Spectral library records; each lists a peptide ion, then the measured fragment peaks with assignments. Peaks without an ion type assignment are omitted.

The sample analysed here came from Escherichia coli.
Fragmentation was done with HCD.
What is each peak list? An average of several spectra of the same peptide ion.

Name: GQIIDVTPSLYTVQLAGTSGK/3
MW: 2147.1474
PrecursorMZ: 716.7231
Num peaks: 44
157.097 4 internal PS-CO
157.133 8 internal LA-CO
158.092 4 a2
167.081 8 internal PS-H2O
169.061 32 b2-NH3
171.113 4 internal TP-CO
185.092 8 internal PS
185.128 7 internal LA
186.087 100 b2
186.124 3 y2-H2O
187.108 13 y2-NH3
199.108 4 internal TP
199.180 12 internal II-CO
200.139 7 internal VQ-CO
204.134 11 y2
215.102 7 internal DV
227.175 7 internal II
228.134 9 internal VQ
229.118 10 internal ID
291.166 16 y3
298.139 3 internal DVT-H2O
299.171 40 b3
316.150 10 internal DVT
328.186 4 internal IDV
329.182 4 internal TVQ
342.202 9 internal IID
381.213 4 y8++
392.214 8 y4
429.234 5 internal IDVT
431.224 5 y5-H2O
449.235 29 y5
461.239 4 internal PSLY
520.272 37 y6
626.350 7 b6
633.357 27 y7
727.398 7 b7
743.403 7 y8-H2O
744.390 19 y8-NH3
761.415 30 y8
860.483 19 y9
961.531 24 y10
1106.582 5 y11-H2O
1124.593 17 y11
1421.762 13 y14
Match confidence: confident

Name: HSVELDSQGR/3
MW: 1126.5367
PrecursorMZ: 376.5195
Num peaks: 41
84.045 18 imm. E-H2O
86.097 100 imm. L/I
88.040 33 imm. D
101.071 6 imm. Q
102.055 18 imm. E
110.072 47 imm. H
112.087 3 imm. R-NH3
158.092 7 y1-NH3
159.113 4 internal SV-CO
172.090 3 y3-NH3++
175.072 4 internal DS-CO
175.119 16 y1
185.056 2 internal DS-H2O
187.108 4 internal SV
197.104 3 a2
203.067 2 internal DS
207.088 4 b2-H2O
215.114 5 y2-NH3
215.606 4 y4-NH3++
216.098 5 internal SQ
224.119 4 y4++
225.098 33 b2
232.141 36 y2
306.156 7 b3-H2O
324.167 26 b3
343.172 15 y3-NH3
360.199 20 y3
425.214 6 a4
429.223 2 y4-H2O
430.204 4 y4-NH3
435.198 10 b4-H2O
447.231 54 y4
453.209 64 b4
538.299 4 a5
548.283 7 b5-H2O
562.258 33 y5
566.293 18 b5
657.332 3 y6-H2O
663.311 3 b6-H2O
675.343 3 y6
681.320 11 b6
Match confidence: confident

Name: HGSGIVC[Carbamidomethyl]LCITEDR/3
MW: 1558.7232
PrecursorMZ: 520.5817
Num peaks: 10
110.071 100 imm. H
133.043 57 imm. C(cam)
175.118 79 y1
195.087 41 b2
290.145 27 y2
339.140 33 b4
424.228 45 a5
452.224 78 b5
551.292 29 b6
736.326 21 y6
Match confidence: confident

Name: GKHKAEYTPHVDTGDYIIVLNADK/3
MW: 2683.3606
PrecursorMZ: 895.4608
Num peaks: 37
186.125 32 b2
207.125 12 internal PH-CO
235.121 32 internal PH
262.142 32 y2
305.174 50 b3-H2O
323.185 30 b3
333.179 30 y3
447.223 56 y4
451.281 32 b4
506.765 11 b9++
560.307 65 y5
575.297 83 b10++
624.832 48 b11++
651.362 18 b6
659.377 51 y6
682.346 43 b12++
732.864 15 b13++
772.460 49 y7
814.433 33 b7
833.762 64 y22+++
836.933 18 y15++
885.463 71 y16++
889.800 54 precursor-NH3+++
900.427 40 b16++
915.480 49 b8
956.971 58 b17++
1013.513 49 b18++
1048.609 33 y9
1063.045 32 b19++
1082.036 17 y19++
1117.565 64 y20++
1163.632 16 y10
1181.615 52 y21++
1220.655 43 y11
1321.711 44 y12
1436.738 100 y13
1535.808 54 y14
Match confidence: confident

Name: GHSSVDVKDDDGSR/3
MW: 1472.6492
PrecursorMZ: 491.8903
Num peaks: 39
110.072 24 imm. H
112.087 2 imm. R-NH3
158.092 3 y1-NH3
159.113 4 internal SV-CO
167.092 34 a2
175.071 6 internal SS
175.119 17 y1
187.108 5 internal SV
195.088 77 b2
225.099 3 internal HS
228.171 6 internal VK
264.109 8 b3-H2O
282.119 15 b3
302.135 5 internal SVD
319.172 35 y3
351.141 5 b4-H2O
388.165 10 y7-NH3++
389.166 12 internal SSVD
396.677 42 y7++
434.199 21 y4
446.212 38 y8++
450.210 7 b5-H2O
468.220 3 b5
472.883 4 y13+++
485.883 5 precursor-H2O+++
503.723 9 y9++
549.225 26 y5
553.258 6 y10++
565.235 12 b6-H2O
583.246 30 b6
596.775 8 y11++
631.282 5 y12-H2O++
640.291 31 y12++
654.318 4 a7
664.250 100 y6
682.315 7 b7
792.347 33 y7
891.411 9 y8
1006.440 12 y9
Match confidence: confident

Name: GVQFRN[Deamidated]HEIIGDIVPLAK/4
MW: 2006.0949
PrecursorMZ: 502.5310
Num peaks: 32
147.113 16 y1
157.097 4 b2
157.133 6 internal LA-CO
183.149 36 internal PL-CO
185.128 4 internal LA
197.128 4 internal VP
199.180 2 internal II-CO
200.139 6 y2-H2O
201.123 7 y2-NH3
211.144 25 internal PL
214.647 6 y4++
215.139 6 internal EI-CO
218.150 47 y2
227.175 2 internal II
229.119 2 internal DI
243.133 5 internal EI
282.181 20 internal PLA
285.155 4 b3
331.234 16 y3
410.272 2 y4-H2O
428.286 100 y4
485.230 8 b8++
527.357 8 y5
541.775 9 b9++
588.325 4 b5
598.313 2 b10++
640.444 1 y6
684.340 15 b12++
703.355 7 b6
840.409 5 b7
969.450 8 b8
1082.529 5 b9
Match confidence: confident